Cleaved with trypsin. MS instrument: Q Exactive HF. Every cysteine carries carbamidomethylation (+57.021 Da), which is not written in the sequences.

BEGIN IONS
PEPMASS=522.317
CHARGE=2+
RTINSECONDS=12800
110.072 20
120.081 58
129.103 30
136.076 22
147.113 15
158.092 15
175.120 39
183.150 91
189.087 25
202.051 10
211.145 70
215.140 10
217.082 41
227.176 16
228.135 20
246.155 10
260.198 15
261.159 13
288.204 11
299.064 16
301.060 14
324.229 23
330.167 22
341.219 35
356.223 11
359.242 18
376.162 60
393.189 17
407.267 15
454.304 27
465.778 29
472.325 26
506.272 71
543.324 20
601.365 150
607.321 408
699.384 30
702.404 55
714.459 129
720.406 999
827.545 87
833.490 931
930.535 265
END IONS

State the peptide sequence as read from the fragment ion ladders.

At charge 2+, a precursor m/z of 522.317 gives a neutral mass of 1042.619 Da.

The y ladder begins at 19.018 (water plus a proton) and is read from the C-terminus:
y1 175.120: +156.102 = R
y? 393.189: +218.069 = maybe A + M(+15.99), or M + S; order not shown
y? 506.272: +113.083 = L/I
y? 607.321: +101.049 = T
y? 720.406: +113.085 = L/I
y? 833.490: +113.084 = L/I
y? 930.535: +97.045 = P
Last y ion to MH+: 113.09 = L/I

b ions read from the N-terminal end; the starting point is a proton (1.007):
b2 211.145: +210.138 = maybe L/I + P; order not shown
b3 324.229: +113.084 = L/I

So far the sequence reads LPLLTL(218.069 Da)R, with masses in place of the unread parts. Read L as L or I.

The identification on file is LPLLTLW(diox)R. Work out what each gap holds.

218.069 Da is W(diox), whose residues add up to 218.069.
The peptide's calculated mass is 1042.618 Da.

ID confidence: 0.90
Peak labels: y5 720.41; y6 833.49; y4 607.32; y7 930.54; a2 183.15; y3 506.27; b2 211.15; y2-NH3 376.16; y1 175.12; y7++ 465.78; b3 324.23; y2 393.19; internal LL 227.18; y1-NH3 158.09; internal LT 215.14